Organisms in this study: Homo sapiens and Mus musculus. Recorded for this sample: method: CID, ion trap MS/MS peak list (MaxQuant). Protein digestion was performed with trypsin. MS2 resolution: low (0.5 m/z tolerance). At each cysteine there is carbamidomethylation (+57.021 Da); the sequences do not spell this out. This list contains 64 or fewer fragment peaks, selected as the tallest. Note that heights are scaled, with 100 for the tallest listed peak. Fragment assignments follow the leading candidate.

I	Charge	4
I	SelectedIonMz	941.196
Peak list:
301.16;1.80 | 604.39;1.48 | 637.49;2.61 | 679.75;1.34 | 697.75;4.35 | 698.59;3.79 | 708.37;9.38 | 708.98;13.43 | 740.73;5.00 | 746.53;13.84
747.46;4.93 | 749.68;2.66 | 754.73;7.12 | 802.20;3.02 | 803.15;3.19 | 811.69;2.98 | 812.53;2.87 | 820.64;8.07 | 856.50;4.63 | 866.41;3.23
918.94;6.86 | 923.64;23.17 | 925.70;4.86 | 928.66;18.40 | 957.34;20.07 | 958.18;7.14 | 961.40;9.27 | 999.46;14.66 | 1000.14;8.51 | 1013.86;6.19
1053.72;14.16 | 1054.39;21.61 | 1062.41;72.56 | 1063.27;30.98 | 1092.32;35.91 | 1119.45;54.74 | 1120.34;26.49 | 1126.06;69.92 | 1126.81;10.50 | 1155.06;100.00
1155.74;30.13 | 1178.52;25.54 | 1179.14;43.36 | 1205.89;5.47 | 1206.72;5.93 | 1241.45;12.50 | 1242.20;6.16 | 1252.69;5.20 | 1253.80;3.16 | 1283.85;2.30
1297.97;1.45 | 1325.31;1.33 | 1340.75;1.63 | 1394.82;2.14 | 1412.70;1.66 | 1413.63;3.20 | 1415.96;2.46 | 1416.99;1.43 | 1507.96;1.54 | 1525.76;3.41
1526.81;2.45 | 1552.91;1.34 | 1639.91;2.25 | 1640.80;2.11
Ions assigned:
m/z 637.49: y5
m/z 866.41: y7 +ND
m/z 1252.69: y11
m/z 928.66: y16++
m/z 957.34: y17++ +G
m/z 1013.86: y18++ +L
m/z 1062.41: y19++ +P
m/z 1119.45: y20++ +N
m/z 746.53: y20+++
m/z 999.46: y27+++
m/z 1092.32: y29+++ +DY
m/z 301.16: b3 +N(deam)NA
m/z 1412.70: b13
m/z 1525.76: b14 +I
m/z 1639.91: b15 +N
m/z 820.64: b15++
m/z 925.70: b17++ +PL
m/z 1054.39: a10
m/z 708.37: y12++ or y19+++
m/z 1053.72: y28+++ or y19-NH3++
m/z 1178.52: y32+++ or y10-NH3
m/z 1253.80: y11 isotope
m/z 1526.81: b14 isotope
m/z 1640.80: b15 isotope
Rank 1: N(deam)NASTDYDLSDKSINPLGGFVHYGEVTNDFVMLK
Posterior probability: 50%
Not ruled out: NN(deam)ASTDYDLSDKSINPLGGFVHYGEVTNDFVMLK (confidence 45%)
Positional isomers that this scan does not fully resolve.
Source protein: Large ribosomal subunit protein uL3 (RPL3, P39023)
Protein positions: 301-334
Protein's organism: Homo sapiens
Precursor neutral mass: 3760.755 Da